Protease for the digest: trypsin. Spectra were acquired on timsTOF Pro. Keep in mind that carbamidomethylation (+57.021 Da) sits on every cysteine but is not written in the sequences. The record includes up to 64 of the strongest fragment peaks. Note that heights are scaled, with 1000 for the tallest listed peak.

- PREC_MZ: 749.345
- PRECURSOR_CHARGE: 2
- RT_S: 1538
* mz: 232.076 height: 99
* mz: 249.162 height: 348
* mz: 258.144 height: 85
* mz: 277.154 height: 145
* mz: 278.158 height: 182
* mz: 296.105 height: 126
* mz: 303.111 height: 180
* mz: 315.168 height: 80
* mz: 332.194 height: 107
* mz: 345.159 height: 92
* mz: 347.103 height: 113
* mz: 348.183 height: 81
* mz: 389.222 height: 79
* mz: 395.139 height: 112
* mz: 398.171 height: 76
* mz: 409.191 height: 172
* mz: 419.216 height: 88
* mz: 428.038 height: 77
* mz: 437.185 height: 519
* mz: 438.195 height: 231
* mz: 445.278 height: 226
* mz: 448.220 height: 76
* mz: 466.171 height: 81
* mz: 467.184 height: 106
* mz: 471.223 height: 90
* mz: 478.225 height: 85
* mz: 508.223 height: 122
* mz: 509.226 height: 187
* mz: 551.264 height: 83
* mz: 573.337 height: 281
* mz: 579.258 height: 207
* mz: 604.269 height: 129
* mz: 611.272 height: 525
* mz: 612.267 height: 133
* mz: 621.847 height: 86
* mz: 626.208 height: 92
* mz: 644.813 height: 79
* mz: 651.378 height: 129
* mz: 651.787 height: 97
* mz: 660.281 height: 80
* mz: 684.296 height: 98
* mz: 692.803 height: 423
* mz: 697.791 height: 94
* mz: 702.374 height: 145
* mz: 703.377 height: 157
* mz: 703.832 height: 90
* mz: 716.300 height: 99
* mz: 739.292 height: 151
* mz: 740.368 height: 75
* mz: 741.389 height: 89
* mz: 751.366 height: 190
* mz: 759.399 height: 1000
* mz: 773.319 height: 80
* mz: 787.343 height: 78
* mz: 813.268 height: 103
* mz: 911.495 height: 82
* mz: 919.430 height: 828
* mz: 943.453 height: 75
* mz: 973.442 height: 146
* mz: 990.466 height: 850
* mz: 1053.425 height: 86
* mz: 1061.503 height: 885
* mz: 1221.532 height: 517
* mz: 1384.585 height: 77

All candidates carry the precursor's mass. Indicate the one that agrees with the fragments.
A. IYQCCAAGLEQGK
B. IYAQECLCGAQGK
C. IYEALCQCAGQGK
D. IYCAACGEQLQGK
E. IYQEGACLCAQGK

IYCAACGEQLQGK, labeled D. Matched fragment ions of the b and y series: 7 for A, 6 for B, 6 for C, 18 for D and 6 for E.

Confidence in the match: 99%
Annotated peaks: 332.194 = y3 +QGK; 445.278 = y4 +L; 573.337 = y5 +Q; 702.374 = y6 +E; 759.399 = y7 +G; 919.430 = y8 +C; 990.466 = y9 +A; 1061.503 = y10 +A; 1221.532 = y11 +C; 611.272 = y11++; 1384.585 = y12 +Y; 692.803 = y12++; 277.154 = b2 +IY; 437.185 = b3 +C; 508.223 = b4 +A; 579.258 = b5 +A; 739.292 = b6 +C; 1053.425 = b9 +GEQ; 315.168 = y3-NH3; 741.389 = y7-H2O; 973.442 = y9-NH3; 684.296 = y12-NH3++; 249.162 = a2; 409.191 = a3; 551.264 = a5; 232.076 = int(CA); 303.111 = int(CAA); 347.103 = int(CGE); 395.139 = int(YCA)